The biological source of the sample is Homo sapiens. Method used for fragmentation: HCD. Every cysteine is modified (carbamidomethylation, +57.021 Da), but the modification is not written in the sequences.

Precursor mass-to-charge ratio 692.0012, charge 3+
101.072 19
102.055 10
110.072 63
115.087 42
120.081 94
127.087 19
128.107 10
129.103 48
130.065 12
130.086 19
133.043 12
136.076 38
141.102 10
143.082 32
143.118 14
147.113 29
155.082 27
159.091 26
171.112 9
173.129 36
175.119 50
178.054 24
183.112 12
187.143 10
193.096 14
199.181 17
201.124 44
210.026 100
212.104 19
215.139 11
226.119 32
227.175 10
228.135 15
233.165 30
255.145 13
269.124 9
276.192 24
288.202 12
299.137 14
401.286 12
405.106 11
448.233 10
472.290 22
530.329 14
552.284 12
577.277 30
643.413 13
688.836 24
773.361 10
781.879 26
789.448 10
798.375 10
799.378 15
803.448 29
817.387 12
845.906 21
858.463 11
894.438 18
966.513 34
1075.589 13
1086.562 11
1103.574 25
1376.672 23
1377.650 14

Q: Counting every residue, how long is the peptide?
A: Its length is 19 residues.

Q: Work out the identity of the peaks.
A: 110.072 imm. H, 175.119 y1, 115.087 a2, 136.076 imm. Y, 966.513 y7, 143.082 b2, 226.119 int PGA, 803.448 y6, 159.091 imm. W, 781.879 y12(2+), 1103.574 y8, 688.836 y11(2+), 1376.672 y11, 845.906 y14(2+), 212.104 b3-H2O, 894.438 y15(2+), 299.137 int SGPG, 530.329 y4, 643.413 y5, 401.286 y3, 817.387 y13(2+), 288.202 y2, 552.284 y8(2+), 133.043 imm. C(cam), 1086.562 y8-NH3, 102.055 imm. E, 773.361 y12-NH3(2+), 269.124 b4-H2O

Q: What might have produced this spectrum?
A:
1. AASGPGAWGTDHYCLELLR | 99%